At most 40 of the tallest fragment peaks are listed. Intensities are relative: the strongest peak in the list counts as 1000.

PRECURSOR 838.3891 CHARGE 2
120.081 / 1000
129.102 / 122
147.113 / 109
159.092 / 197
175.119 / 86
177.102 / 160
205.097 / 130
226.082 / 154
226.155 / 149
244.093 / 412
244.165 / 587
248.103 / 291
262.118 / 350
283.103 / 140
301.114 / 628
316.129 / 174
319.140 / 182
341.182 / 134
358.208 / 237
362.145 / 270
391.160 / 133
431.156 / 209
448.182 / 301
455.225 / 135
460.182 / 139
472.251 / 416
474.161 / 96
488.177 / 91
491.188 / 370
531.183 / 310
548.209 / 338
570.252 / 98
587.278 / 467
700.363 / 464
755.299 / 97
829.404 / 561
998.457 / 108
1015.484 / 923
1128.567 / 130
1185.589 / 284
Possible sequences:
1) (carb)-GFNEGLWEIDNNPK (confidence 0.99)
Modified residues: carbamylation on the N-terminus
Calculated monoisotopic mass: 1674.7638 Da
Precursor mass error: -0.1 ppm
Matched intensity: 90%
Protein match: PC4 and SFRS1-interacting protein (PSIP1, O75475)
Residues: 76-89
Organism: Homo sapiens
Residues the ladder does not order: G1-F2
Labelled peaks: imm. F = 120.081 | y8 = 1015.484 | internal NEG = 301.114 | y2 = 244.165 | y7 = 829.404 | y5 = 587.278 | y6 = 700.363 | y4 = 472.251 | internal NE = 244.093 | b4 = 491.188 | internal FN = 262.118 | b5 = 548.209 | b5-NH3 = 531.183 | internal FNEG = 448.182 | b2 = 248.103 | y10 = 1185.589 | b3 = 362.145 | y3 = 358.208 | imm. W = 159.092 | internal WE = 316.129 | internal NE-H2O = 226.082 | y2-H2O = 226.155 | internal NEG-H2O = 283.103 | y4-NH3 = 455.225 | y3-NH3 = 341.182 | internal FNE = 391.160 | y9 = 1128.567 | y1-H2O = 129.102 | y1 = 147.113 | y8-NH3 = 998.457 | y5-NH3 = 570.252 | b4-NH3 = 474.161

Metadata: The sample derives from Homo sapiens. Sample conditions: material: T lymphocyte nuclei; extract: TiO2 phosphopeptide enrichment; silac mix: resting vs IL-2 stimulated 5 min. The peptides come from proteins digested with trypsin. Peptides were fragmented with HCD.